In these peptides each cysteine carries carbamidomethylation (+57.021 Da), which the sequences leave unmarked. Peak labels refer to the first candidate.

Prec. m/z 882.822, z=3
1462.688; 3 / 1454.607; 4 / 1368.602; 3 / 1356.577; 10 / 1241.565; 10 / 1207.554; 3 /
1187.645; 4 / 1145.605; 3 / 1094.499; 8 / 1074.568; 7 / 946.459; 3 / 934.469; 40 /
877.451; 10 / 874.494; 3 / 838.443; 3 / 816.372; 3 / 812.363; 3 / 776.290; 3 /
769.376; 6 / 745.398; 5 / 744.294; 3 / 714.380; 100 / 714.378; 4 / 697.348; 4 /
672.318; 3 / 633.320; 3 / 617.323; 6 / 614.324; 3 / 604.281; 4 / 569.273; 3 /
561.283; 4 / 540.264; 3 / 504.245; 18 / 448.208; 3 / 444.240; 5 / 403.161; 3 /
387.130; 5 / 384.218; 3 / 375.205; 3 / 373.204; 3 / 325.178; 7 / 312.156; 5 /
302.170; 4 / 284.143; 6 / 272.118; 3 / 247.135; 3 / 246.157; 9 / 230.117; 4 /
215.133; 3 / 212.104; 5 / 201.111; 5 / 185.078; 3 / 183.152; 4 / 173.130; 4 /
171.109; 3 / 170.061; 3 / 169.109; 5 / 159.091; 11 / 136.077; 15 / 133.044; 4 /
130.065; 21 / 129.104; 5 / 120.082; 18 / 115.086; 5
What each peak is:
- y(4), 448.208
- y(5) +L, 561.283
- y(7) +LA, 745.398
- y(7)++, 373.204
- y(10) +ESI, 1074.568
- y(11) +L, 1187.645
- y(6)-H2O, 614.324
- imm. Y, 136.077
Candidate sequences:
* KLLVNKLVYNNCLESILALADDK (0.60)

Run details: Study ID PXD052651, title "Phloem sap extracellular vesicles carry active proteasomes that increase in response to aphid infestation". organism=Cucumis melo var. momordica. The study characterises the proteome of extracellular vesicles isolated from melon phloem sap and asks how it changes in response to aphid infestation. Vesicle samples from aphid-infested and non-infested plants were analysed; each run holds two pooled samples, with two runs per condition. Sample conditions: material: phloem sap extracellular vesicles. Peptides were generated by digestion with trypsin. What were the spectra measured on? TripleTOF 5600.